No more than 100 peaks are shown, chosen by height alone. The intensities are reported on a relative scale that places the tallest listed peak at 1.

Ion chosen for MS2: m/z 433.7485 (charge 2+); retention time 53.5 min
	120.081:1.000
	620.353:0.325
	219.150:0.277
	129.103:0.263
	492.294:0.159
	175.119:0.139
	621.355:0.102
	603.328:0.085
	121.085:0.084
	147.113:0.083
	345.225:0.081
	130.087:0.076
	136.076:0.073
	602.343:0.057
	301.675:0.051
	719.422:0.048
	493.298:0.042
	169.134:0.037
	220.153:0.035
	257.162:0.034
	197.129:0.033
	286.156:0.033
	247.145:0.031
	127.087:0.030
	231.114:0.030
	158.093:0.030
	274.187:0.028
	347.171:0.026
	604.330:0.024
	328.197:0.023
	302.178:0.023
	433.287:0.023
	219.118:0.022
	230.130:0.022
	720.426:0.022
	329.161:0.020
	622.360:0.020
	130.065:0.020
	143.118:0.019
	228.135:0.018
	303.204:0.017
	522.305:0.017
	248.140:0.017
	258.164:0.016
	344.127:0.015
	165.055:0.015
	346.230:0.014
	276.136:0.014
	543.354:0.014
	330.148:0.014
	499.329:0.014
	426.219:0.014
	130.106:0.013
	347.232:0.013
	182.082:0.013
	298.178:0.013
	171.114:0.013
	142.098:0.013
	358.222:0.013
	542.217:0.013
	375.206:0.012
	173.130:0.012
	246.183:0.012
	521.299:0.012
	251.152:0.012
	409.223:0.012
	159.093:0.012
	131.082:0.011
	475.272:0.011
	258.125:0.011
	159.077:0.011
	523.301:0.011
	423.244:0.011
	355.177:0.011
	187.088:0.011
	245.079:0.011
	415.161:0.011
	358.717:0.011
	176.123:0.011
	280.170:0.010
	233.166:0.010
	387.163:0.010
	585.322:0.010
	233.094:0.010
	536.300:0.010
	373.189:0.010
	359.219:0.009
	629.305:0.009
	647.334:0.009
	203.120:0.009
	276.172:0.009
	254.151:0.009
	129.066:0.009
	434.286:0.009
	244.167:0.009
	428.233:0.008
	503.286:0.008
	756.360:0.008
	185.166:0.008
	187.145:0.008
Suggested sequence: FVQFAVR (99%)
Elemental formula: C42H63N11O9; Monoisotopic mass: 865.4810 Da; Backbone bonds with an ion: 6 of 6; Residues the ladder does not order: none
Ions assigned: 120.081 is immonium F; 620.353 is y5; 219.150 is a2; 492.294 is y4; 175.119 is y1; 621.355 is y5 isotope; 603.328 is y5-NH3; 121.085 is immonium F isotope; 345.225 is y3; 719.422 is y6; 493.298 is y4 isotope; 220.153 is a2 isotope; 257.162 is y2-NH3; 247.145 is b2; 158.093 is y1-NH3; 274.187 is y2; 347.171 is int(QFA); 604.330 is y5-NH3 isotope; 328.197 is y3-NH3; 720.426 is y6 isotope; 622.360 is y5 2nd isotope; 143.118 is int(AV-CO); 228.135 is int(VQ); 248.140 is int(QF-CO); 346.230 is y3 isotope; 276.136 is int(QF); 171.114 is int(AV); 375.206 is b3; 475.272 is y4-NH3; 176.123 is y1 isotope

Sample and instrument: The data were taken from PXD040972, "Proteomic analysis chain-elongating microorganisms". The peptides result from digestion with trypsin. The spectra come from Q Exactive, and fragmentation was by HCD.